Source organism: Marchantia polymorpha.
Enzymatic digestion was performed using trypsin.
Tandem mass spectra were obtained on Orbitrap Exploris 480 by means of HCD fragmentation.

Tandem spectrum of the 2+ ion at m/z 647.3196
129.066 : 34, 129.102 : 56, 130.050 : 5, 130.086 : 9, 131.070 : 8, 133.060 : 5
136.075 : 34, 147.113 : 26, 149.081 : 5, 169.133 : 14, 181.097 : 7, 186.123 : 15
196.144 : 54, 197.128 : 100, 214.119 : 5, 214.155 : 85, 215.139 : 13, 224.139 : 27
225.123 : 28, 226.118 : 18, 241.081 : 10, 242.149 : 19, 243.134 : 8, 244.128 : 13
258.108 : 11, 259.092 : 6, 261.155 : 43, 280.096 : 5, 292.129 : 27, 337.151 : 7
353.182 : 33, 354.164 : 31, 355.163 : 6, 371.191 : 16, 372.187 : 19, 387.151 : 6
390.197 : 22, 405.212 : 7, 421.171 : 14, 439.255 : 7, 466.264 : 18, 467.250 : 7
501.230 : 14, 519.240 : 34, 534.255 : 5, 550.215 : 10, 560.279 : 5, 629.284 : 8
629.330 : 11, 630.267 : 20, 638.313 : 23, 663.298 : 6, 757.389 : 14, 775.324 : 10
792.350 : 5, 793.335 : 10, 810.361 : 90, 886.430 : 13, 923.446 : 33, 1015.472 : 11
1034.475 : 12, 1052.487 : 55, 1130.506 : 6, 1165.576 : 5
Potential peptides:
1) QIEIYQEENK (prob. 99%)
PTMs: none | Formula: C56H88N14O21 | Precursor mass error: -0.2 ppm | Residues whose order the peaks leave open: Y5-Q6
Labelled peaks: y1-H2O 129.10, y1-NH3 130.09, imm. Y 136.08, y1 147.11, a2 214.16, IE-CO internal 215.14, b2-H2O 224.14, b2-NH3 225.12, EE-H2O internal 241.08, b2 242.15, IE internal 243.13, y2-NH3 244.13, QE internal 258.11, EE internal 259.09, y2 261.16, YQ internal 292.13, b3-H2O 353.18, b3-NH3 354.16, b3 371.19, y3-H2O 372.19, QEE internal 387.15, y3 390.20, IYQ internal 405.21, YQE internal 421.17, b4-H2O 466.26, b4-NH3 467.25, y4-H2O 501.23, y4 519.24, EIYQ internal 534.26, YQEE internal 550.22, y5-H2O 629.28, b5-H2O 629.33, y5-NH3 630.27, precursor-H2O++ 638.31, b6-H2O 757.39, y6-H2O 792.35, y6-NH3 793.34, y6 810.36, b7-H2O 886.43, y7 923.45, b8-H2O 1015.47, y8-H2O 1034.48, y8 1052.49, b9-NH3 1130.51, y9 1165.58